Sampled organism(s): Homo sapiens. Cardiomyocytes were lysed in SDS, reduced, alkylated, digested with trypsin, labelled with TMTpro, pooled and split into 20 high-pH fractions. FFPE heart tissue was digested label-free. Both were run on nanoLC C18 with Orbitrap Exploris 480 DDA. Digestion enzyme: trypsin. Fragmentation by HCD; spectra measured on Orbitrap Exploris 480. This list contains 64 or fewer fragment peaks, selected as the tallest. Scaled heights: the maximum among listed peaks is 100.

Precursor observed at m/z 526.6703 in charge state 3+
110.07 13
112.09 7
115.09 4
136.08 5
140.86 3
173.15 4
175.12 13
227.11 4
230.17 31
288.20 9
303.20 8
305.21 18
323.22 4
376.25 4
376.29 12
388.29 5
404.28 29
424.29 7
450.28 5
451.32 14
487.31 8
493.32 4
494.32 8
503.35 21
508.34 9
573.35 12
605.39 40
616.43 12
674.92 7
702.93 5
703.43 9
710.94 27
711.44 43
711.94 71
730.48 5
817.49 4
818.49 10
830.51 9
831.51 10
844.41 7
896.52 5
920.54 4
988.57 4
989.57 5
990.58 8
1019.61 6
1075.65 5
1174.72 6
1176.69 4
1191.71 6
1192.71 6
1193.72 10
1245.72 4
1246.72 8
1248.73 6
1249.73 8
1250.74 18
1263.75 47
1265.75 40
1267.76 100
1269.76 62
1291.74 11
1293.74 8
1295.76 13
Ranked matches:
* (tmtpro)-VVLNSRPGK(tmtpro) [99%]
Formula: C58[13C]14H126N16[15N]4O18; Calculated monoisotopic mass: 1576.9910 Da; Mass error: -1.2 ppm; Bonds covered: 7 of 8; Protein's organism: Homo sapiens; Observed mass: 1576.989 Da; Order not fixed by the main ion series: S5-R6
Fragment matches: 451.32 y(1) | 508.34 y(2) | 605.39 y(3) | 303.20 y(3) 2+ | 1075.65 y(7) | 1174.72 y(8) | 404.28 b(1) | 503.35 b(2) | 616.43 b(3) | 730.48 b(4) | 487.31 b(6) 2+ | 830.51 y(5)-H2O | 376.29 a(1) | 112.09 imm(R-NH3) | 305.21 intact tag | 831.51 y(5)-H2O 13C